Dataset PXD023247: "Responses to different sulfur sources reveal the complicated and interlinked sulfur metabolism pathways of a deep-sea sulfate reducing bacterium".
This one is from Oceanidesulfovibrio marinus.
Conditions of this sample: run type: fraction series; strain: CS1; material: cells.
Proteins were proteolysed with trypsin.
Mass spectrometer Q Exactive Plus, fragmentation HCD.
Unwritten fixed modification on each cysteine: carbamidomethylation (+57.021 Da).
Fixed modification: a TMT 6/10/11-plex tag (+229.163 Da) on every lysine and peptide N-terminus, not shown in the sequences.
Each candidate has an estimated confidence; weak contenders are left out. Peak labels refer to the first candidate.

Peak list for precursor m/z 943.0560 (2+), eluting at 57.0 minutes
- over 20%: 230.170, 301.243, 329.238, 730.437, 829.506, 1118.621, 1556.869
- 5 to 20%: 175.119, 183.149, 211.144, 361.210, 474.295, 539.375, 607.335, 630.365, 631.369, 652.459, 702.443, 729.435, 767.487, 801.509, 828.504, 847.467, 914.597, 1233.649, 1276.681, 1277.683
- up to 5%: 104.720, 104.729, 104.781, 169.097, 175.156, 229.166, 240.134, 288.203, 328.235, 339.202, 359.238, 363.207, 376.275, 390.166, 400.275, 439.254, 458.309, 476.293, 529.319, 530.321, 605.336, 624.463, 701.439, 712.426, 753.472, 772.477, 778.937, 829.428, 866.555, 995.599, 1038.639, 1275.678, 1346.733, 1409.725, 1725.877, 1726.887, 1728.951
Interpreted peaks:
175.119 → y1 +R
458.309 → y4 +ILG
847.467 → y7 +PYE
1118.621 → y10 +GTL
1233.649 → y11 +D
1346.733 → y12 +I
1556.869 → y14 +PL
778.937 → y14 2+
329.238 → b1 +V
539.375 → b3 +PL
652.459 → b4 +I
767.487 → b5 +D
1038.639 → b8 +GTL
301.243 → a1
624.463 → a4
390.166 → int. PYE
439.254 → int. PLID
230.170 → intact tag
Suggested sequence: VPLIDGTLPYEILGR (prob. 0.99)
Modified residues: only the fixed ones | Calculated monoisotopic mass: 1884.0923 Da | Explained intensity: 44% | Bond coverage: 7 of 14 | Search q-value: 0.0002 | From protein: Small ribosomal subunit protein uS5 (rpsE, A0A6P1ZFA3) | Taxon: Oceanidesulfovibrio marinus